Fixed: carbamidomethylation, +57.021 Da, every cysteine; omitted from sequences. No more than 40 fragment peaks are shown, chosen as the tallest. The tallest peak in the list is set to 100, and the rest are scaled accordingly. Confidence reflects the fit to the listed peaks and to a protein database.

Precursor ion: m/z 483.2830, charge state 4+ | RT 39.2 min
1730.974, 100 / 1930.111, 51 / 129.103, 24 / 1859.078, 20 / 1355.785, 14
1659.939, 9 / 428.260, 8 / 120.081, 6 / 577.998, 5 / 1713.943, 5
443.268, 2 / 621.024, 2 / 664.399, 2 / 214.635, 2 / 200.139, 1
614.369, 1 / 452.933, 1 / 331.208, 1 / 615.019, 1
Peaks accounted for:
* 120.081 = F immonium
* 200.139 = b(2)
* 214.635 = y(4) 2+
* 331.208 = y(3)
* 428.260 = y(4)
* 614.369 = b(12) 2+
* 1355.785 = b(13)
* 1659.939 = y(15)
* 1713.943 = y(16)-NH3
* 1730.974 = y(16)
* 1859.078 = y(17)
* 1930.111 = prec
Peptide candidates:
- AKAKTRSSRAGLQFPVGR	fairly confident, 90%
Elemental formula: C83H144N30O23
Calculated monoisotopic mass: 1929.1021 Da
Intensity explained: 86%
Backbone bonds with an ion: 7 of 17
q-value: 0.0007
Neutral mass: 1929.103 Da

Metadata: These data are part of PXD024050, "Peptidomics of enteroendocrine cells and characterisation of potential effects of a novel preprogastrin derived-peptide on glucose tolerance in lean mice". Organism of origin: Mus musculus. There was no protease digestion in this experiment. These spectra were measured on Q Exactive.